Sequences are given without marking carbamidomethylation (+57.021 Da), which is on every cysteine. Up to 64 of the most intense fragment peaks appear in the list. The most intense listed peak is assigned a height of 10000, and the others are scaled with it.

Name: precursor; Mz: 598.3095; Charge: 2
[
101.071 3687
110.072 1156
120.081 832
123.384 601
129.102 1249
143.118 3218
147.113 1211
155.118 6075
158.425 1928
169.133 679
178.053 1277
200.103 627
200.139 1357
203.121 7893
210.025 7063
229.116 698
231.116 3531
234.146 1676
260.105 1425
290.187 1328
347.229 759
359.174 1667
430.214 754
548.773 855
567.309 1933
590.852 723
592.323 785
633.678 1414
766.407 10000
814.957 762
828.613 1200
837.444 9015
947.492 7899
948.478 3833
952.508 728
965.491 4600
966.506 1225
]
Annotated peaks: y1 +K (147.113); y2 +S (234.146); y3 +L (347.229); y5 +GY (567.309); y8 +GAA (766.407); y9 +A (837.444); y10 +Q (965.491); y11++ +M (548.773); b2 +VM (231.116); b3 +Q (359.174); b4 +A (430.214); y1-H2O (129.102); y10-H2O (947.492); y10-NH3 (948.478); a2 (203.121); int QA (200.103); int MQ (260.105); immonium Q (101.071)
Best match: VMQAGAAGYLSK
ID confidence: firm, 99%
Mods: none
Theoretical neutral mass: 1194.6067 Da
Precursor mass error: -1.9 ppm
Bond coverage: 8 of 11
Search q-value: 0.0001
Protein: Response regulator UvrY (uvrY, P66798)
Residues: 93-104

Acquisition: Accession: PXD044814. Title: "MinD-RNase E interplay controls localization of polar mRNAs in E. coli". The sample material stems from Escherichia coli. Experimental condition: strain: chi1488 (minicell-producing); material: minicells (cell poles); extract: anti-GFP pull-down of MS2-GFP-bound RNA, on-bead tryptic digest. Proteins were digested with trypsin. The instrument in this experiment was Q Exactive Plus. Multiply charged fragments may be listed at their singly charged m/z, since the data were charge-deconvoluted.